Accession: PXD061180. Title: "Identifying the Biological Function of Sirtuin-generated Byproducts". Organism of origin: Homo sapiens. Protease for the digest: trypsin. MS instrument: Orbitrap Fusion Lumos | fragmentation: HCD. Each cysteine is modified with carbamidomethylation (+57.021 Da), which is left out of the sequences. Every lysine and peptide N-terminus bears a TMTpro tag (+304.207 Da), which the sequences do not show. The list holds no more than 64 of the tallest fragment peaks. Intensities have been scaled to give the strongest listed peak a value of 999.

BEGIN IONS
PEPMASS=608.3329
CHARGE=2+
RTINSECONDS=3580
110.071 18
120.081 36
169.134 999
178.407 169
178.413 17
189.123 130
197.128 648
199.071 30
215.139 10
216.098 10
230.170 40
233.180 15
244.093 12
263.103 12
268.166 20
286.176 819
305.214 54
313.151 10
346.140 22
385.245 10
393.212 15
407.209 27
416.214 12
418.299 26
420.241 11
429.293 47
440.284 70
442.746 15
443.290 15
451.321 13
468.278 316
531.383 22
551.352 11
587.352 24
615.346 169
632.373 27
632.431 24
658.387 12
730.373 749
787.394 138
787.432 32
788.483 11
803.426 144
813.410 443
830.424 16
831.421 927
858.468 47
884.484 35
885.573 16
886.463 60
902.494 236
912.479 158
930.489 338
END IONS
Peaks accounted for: y2 = 189.12, y3 = 286.18, y4 = 385.25, b1 = 468.28, b2 = 615.35, b3 = 730.37, b4 = 831.42, b5 = 930.49, y3-H2O = 268.17, b4-H2O = 813.41, b5-H2O = 912.48, a1 = 440.28, a2 = 587.35, a4 = 803.43, a5 = 902.49, VP-CO internal = 169.13, VP internal = 197.13, FD internal = 263.10, imm(F) = 120.08, intact tag = 305.21
Potential peptides:
1. YFDTVPVA, 99%
PTMs: only the fixed ones
Precursor error: +0.4 ppm
Explained intensity: 86%
Cleavages seen: 6 of 7
Protein: Splicing factor 3B subunit 3 (SF3B3, Q15393)
Position in protein: 329-336
Measured neutral mass: 1214.651 Da
Cleavage: one end was not made by the enzyme
Order not fixed by the main ion series: V7-A8